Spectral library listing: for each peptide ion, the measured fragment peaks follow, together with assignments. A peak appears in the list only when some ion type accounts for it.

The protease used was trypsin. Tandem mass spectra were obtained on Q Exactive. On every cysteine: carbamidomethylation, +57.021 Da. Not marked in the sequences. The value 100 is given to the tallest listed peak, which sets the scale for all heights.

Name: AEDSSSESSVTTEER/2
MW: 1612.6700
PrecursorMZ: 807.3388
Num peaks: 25
157.060 8 internal-SS-H2O
173.092 39 a2
175.072 4 internal-SS
175.119 17 y1
201.087 43 b2
203.067 11 internal-DS
227.066 4 internal-ED-H2O
245.077 10 internal-ED
304.162 23 y2
316.114 24 b3
385.135 6 b4-H2O
403.147 9 b4
433.203 7 y3
534.254 16 y4
635.299 53 y5
734.368 18 y6
821.399 40 y7
890.422 9 y8-H2O
908.431 100 y8
1019.463 12 y9-H2O
1037.474 41 y9
1124.507 84 y10
1211.540 57 y11
1298.567 24 y12
1413.589 18 y13
Assignment confidence: 99%

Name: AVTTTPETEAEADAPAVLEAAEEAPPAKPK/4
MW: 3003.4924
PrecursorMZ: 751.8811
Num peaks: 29
227.103 16 internal-PE
244.166 26 y2
254.150 12 b3-H2O
268.165 22 internal-PAV
272.161 13 b3
284.197 9 internal-AVL
310.140 13 internal-TPE-H2O
328.151 16 internal-TPE
394.245 49 internal-PPAK
456.246 20 b5-H2O
457.193 11 internal-PETE
510.294 11 internal-PAVLE
581.329 11 internal-PAVLEA
637.404 90 y6
657.272 14 internal-PETEAE
708.442 22 y7
837.484 15 y8
966.529 22 y9
1037.564 37 y10
1108.600 42 y11
1237.644 39 y12
1350.729 48 y13
1449.798 18 y14
1520.835 11 y15
1617.885 100 y16
1688.924 22 y17
1803.953 33 y18
1874.988 37 y19
2004.030 14 y20
Assignment confidence: 99%

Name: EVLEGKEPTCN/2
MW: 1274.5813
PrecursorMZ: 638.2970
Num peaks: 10
102.055 24 a1
201.123 100 a2
211.110 20 b2-H2O
229.118 44 b2
293.091 25 y2
474.166 11 y4-NH3
491.192 68 y4
805.346 32 y7
934.395 21 y8
1047.473 10 y9
Assignment confidence: 99%